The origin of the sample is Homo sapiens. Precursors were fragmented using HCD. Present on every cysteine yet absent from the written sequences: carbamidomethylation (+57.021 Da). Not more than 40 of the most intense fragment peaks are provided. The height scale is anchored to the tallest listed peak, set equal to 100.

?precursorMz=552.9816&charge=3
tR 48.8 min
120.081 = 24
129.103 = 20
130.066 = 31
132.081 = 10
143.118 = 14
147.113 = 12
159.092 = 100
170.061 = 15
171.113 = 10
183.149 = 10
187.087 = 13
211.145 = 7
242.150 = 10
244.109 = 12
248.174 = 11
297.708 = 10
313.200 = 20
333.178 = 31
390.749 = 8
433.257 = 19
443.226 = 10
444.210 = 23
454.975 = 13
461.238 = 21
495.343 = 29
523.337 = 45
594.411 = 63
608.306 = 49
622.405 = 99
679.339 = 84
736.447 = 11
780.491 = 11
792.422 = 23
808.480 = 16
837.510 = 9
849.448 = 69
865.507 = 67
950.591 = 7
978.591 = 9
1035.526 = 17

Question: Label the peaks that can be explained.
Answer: 147.113 -> y1 +K, 333.178 -> y3 +GE, 461.238 -> y4 +Q, 608.306 -> y5 +F, 679.339 -> y6 +A, 792.422 -> y7 +L, 849.448 -> y8 +G, 1035.526 -> y9 +W, 313.200 -> b3 +VGR, 523.337 -> b5 +PI, 622.405 -> b6 +V, 808.480 -> b7 +W, 865.507 -> b8 +G, 433.257 -> b8 2+, 978.591 -> b9 +L, 443.226 -> y4-H2O, 444.210 -> y4-NH3, 129.103 -> a2, 495.343 -> a5, 594.411 -> a6, 780.491 -> a7, 837.510 -> a8, 950.591 -> a9, 143.118 -> internal GL-CO, 171.113 -> internal GL, 183.149 -> internal PI-CO, 211.145 -> internal PI, 242.150 -> internal GLA, 244.109 -> internal WG, 120.081 -> Imm-F, 159.092 -> Imm-W

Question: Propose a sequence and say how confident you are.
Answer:
  VGRPIVWGLAFQGEK	99%

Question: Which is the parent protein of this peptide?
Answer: 2-Hydroxyacid oxidase 1 (HAO1, Q9UJM8), residues 313 to 327.

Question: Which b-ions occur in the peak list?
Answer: b3, b5, b6, b7, b8 and b9.

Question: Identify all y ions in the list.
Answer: y1, y3, y4, y5, y6, y7, y8 and y9.

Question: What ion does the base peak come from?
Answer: The ion Imm-W gives the peak at m/z 159.092; it corresponds to the immonium ion of tryptophan.